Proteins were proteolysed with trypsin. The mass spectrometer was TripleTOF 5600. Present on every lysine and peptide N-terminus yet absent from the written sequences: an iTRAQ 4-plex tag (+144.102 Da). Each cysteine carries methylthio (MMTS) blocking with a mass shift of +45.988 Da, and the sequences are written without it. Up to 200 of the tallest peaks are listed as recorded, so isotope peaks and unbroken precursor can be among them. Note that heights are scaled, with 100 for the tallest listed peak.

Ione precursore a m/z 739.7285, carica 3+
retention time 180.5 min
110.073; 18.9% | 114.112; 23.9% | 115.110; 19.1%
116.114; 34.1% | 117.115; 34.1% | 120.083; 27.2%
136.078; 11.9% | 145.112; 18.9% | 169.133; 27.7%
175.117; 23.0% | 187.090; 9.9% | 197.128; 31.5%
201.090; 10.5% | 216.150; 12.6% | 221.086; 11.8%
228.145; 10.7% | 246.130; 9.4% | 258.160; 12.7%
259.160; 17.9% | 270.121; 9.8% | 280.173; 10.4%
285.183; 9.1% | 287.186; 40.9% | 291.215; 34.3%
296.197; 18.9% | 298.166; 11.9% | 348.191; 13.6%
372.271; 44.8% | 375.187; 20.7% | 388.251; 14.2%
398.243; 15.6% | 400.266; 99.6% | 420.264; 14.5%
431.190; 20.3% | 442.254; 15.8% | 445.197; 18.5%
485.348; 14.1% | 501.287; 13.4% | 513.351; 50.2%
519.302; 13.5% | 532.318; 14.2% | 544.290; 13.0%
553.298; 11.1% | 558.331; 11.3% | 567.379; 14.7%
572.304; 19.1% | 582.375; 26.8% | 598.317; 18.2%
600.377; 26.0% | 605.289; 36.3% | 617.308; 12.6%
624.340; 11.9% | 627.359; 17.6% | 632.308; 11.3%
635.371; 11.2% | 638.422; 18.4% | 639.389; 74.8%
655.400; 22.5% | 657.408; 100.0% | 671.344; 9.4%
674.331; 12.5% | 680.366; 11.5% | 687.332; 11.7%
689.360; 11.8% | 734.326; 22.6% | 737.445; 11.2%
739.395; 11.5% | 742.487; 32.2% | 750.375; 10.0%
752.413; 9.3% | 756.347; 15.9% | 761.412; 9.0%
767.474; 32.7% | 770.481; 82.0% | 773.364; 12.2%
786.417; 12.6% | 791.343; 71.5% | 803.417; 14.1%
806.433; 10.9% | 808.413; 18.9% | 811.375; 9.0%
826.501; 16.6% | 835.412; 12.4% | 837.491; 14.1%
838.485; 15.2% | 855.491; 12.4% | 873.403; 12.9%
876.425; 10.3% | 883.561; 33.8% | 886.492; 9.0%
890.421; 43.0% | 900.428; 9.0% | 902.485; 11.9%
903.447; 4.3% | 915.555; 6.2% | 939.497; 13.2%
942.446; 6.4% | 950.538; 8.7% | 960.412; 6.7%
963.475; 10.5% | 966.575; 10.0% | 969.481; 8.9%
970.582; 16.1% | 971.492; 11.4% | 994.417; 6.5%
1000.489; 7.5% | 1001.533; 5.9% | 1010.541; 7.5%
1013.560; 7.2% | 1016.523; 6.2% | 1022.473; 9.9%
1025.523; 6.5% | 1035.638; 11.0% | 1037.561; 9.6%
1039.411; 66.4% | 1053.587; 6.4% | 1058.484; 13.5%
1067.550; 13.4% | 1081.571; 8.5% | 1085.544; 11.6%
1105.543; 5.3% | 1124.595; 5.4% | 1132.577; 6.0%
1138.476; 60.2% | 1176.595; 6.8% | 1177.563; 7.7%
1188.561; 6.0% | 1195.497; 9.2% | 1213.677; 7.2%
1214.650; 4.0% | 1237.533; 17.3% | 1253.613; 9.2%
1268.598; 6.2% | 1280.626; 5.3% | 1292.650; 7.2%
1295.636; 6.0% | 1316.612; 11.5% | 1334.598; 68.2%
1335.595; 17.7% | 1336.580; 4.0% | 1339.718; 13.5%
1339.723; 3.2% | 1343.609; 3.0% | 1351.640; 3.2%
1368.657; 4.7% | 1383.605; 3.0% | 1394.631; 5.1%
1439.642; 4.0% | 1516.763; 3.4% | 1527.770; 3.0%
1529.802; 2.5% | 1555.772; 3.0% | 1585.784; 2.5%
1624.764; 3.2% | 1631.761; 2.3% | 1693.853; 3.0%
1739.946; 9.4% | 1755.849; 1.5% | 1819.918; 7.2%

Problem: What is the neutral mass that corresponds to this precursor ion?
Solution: 2216.164 Da, calculated as (m/z − 1.00728) × 3.

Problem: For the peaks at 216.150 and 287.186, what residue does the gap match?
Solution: With a residue mass of 71.037, alanine (A) matches the gap of 71.036.

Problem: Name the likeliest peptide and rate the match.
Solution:
1. AALLSGLIPVVCVGETEAER (prob. 0.99)

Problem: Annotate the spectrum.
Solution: 175.117 y1; 605.289 y5; 734.326 y6; 791.343 y7; 890.421 y8; 1039.411 y9; 1138.476 y10; 1237.533 y11; 1334.598 y12; 1001.533 y19²⁺; 216.150 b1; 287.186 b2; 400.266 b3; 513.351 b4; 600.377 b5; 657.408 b6; 770.481 b7; 883.561 b8; 873.403 y8-NH3; 1316.612 y12-H2O; 582.375 b5-H2O; 639.389 b6-H2O; 372.271 a3; 742.487 a7; 169.133 int PV-CO; 197.128 int PV; 296.197 int PVV; 114.112 reporter ion; 115.110 reporter ion; 116.114 reporter ion; 117.115 reporter ion; 1335.595 y12 13C

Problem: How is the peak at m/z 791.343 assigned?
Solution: m/z 791.343 represents y7, namely the last 7 residues (GETEAER), charge 1+.

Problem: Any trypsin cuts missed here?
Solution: Missed cleavages: none.

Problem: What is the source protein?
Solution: Triosephosphate isomerase (tpiA, B7J7U7), residues 115 to 134.